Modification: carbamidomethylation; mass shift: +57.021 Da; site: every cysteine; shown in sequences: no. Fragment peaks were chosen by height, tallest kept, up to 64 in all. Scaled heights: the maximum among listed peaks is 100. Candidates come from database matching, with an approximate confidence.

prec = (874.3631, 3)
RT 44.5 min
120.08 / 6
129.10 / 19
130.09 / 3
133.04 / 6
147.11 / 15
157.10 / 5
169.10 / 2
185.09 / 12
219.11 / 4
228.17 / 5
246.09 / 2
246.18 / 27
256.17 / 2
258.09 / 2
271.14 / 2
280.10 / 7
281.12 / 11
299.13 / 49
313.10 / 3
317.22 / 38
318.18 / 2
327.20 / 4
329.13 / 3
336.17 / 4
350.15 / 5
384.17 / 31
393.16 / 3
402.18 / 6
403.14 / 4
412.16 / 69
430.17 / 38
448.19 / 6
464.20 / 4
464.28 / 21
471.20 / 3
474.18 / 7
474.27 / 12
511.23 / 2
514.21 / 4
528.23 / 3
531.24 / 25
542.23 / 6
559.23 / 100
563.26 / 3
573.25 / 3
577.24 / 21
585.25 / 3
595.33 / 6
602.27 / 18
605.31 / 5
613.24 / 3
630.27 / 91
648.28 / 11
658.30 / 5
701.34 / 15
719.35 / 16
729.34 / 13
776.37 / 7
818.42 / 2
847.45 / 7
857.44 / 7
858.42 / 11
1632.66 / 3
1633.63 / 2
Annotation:
y2: 280.10
y4: 448.19
b14: 1632.66
y4-H2O: 430.17
a1: 133.04
Call: CKEGPNCGEELETQPCVNAPACT (tentative)
Measured neutral mass: 2620.067 Da

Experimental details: The sample derives from Dicentrarchus labrax. Protease for the digest: trypsin. Run on Orbitrap Exploris 480.